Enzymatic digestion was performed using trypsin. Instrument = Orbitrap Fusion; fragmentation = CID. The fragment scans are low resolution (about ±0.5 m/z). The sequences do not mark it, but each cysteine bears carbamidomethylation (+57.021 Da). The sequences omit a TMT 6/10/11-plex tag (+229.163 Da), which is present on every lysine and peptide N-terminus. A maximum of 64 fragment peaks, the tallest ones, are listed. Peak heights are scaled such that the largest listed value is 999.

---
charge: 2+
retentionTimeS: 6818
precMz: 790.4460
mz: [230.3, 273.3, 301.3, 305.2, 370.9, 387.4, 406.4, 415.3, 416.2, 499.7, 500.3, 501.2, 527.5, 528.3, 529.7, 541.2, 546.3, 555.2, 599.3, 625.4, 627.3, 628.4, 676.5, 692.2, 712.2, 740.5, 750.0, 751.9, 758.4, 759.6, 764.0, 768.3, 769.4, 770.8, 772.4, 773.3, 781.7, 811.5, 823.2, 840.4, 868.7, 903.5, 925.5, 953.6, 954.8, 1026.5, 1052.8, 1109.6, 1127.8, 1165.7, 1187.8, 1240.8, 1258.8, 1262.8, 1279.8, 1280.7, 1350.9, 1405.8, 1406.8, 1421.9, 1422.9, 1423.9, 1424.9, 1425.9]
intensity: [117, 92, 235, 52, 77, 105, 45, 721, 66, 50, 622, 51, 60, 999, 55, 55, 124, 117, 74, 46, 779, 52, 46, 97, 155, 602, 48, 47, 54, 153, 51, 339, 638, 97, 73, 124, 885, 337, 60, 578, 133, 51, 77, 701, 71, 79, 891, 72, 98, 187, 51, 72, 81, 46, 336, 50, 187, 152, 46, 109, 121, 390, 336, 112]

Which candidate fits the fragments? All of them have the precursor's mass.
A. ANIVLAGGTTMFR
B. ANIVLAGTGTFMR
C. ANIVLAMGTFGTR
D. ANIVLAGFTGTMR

Answer: A
Matched b and y ions per candidate: 19 for A, 17 for B, 13 for C and 15 for D.

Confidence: confident, 99%
Matched peaks: 528.3 b3+; 1052.8 y10+; 781.7 parent-H2O++; 627.3 b4+; 415.3 b2+; 953.6 y9+; 769.4 y7+; 500.3 a3+; 740.5 b5+; 840.4 y8+; 811.5 b6+; 1279.8 y12+; 301.3 b1+; 1165.7 y11+; 712.2 y6+; 1405.8 b12+; 868.7 b7+; 387.4 a2+; 1127.8 b10+; 273.3 a1+; 1258.8 b11+; 1026.5 b9+; 925.5 b8+; 599.3 a4+; 1240.8 b11-H2O+; 1109.6 b10-H2O+; 954.8 y9+ isotope; 416.2 b2+ isotope; 305.2 y2-NH3+; 628.4 b4+ isotope; 1280.7 y12+ isotope; 1406.8 b12+ isotope; 1262.8 y12-NH3+